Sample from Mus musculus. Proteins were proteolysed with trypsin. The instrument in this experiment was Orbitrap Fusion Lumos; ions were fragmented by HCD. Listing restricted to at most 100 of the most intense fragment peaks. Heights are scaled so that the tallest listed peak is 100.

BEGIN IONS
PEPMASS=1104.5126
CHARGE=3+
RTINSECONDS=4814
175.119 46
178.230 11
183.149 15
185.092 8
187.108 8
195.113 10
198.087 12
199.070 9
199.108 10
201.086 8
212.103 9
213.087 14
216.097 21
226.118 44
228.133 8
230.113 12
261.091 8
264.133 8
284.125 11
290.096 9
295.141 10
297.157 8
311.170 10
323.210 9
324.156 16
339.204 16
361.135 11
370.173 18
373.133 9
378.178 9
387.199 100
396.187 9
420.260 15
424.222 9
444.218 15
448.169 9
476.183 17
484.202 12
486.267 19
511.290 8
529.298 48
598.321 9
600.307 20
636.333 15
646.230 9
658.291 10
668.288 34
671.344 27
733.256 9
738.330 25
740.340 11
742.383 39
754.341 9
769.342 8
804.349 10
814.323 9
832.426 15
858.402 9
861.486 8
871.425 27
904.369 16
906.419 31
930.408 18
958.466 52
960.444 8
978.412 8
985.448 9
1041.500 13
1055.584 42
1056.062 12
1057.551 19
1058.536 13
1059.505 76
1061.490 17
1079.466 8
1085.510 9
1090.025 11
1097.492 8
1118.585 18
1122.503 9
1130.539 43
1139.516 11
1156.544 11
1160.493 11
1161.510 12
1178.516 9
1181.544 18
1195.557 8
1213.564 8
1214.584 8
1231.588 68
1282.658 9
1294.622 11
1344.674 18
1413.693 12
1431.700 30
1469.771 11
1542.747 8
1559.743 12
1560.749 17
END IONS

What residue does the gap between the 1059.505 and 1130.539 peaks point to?
The two peaks differ by 71.034; this matches alanine (A), residue mass 71.037.

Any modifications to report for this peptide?
No, nothing to report.

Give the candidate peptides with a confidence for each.
SSDASSESVQTVSQMEVQSLTATSEAANVPDR
Assignment confidence: very high, 99%

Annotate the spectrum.
175.12 → y1
185.09 → int PD-CO
187.11 → int SV
198.09 → int SQ-H2O
201.09 → int EA
212.10 → int QT-H2O
213.09 → int PD
216.10 → int SQ
228.13 → int VQ
230.11 → int QT
261.09 → int ME
290.10 → b3
311.17 → int NVP
361.14 → b4
370.17 → y3-NH3
387.20 → y3
448.17 → b5
476.18 → int SQME
486.27 → y4
600.31 → y5
646.23 → b7-H2O
671.34 → y6
733.26 → b8-H2O
742.38 → y7
871.43 → y8
958.47 → y9
978.41 → b10
1041.50 → y10-H2O
1059.51 → y10
1130.54 → y11
1160.49 → b12-H2O
1178.52 → b12
1213.56 → y12-H2O
1231.59 → y12
1344.67 → y13
1413.69 → y14-H2O
1431.70 → y14
1542.75 → y15-NH3
1559.74 → y15
1560.75 → y15 iso1

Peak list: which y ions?
y1, y3, y4, y5, y6, y7, y8, y9, y10, y11, y12, y13, y14 and y15.

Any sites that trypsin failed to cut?
No missed cleavages.

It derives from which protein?
Oxidation resistance protein 1 (Oxr1, Q4KMM3), residues 362 to 393.